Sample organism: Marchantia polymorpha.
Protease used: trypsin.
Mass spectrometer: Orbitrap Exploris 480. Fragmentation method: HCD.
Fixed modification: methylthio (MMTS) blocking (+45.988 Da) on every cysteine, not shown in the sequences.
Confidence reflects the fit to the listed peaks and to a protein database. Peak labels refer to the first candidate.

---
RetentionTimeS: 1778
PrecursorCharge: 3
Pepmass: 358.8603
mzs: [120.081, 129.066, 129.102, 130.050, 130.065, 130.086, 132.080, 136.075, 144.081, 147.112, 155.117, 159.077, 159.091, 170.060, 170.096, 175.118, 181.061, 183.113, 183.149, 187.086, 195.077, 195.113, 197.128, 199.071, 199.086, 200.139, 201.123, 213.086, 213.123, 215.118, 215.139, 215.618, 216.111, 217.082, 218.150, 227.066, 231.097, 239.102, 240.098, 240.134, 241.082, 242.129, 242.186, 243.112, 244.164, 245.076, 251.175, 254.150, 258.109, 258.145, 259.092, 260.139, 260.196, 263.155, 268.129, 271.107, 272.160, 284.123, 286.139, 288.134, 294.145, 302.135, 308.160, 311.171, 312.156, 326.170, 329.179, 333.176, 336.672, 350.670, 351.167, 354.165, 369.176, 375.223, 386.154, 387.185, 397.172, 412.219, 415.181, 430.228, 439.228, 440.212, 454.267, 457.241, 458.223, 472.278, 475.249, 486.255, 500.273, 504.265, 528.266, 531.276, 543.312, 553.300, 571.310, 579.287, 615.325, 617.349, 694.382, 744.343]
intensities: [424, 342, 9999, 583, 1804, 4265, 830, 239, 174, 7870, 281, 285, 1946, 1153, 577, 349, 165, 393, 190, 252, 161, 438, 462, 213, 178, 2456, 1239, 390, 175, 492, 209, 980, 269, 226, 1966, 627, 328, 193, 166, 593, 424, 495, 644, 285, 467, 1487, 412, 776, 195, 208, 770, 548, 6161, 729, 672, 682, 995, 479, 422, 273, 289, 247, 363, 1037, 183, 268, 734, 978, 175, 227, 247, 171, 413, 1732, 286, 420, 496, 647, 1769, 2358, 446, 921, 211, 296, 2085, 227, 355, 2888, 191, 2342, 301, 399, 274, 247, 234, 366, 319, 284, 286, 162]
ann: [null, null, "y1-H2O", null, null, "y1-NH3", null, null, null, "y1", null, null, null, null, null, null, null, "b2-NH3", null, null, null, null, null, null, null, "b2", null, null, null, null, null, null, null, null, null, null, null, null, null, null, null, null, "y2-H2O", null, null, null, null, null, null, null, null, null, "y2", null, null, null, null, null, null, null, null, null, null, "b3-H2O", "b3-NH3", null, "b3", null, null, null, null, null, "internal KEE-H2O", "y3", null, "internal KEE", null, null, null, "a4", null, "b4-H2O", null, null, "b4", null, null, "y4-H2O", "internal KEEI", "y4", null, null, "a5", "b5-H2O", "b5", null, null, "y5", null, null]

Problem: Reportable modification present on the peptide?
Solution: Modifications to report: none.

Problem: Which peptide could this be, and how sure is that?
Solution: AKEEIEDIK (prob. 0.99)

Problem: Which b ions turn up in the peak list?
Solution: b2, b3, b4 and b5.

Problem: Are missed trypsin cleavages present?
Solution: Cleavage was missed after K2, for a total of 1.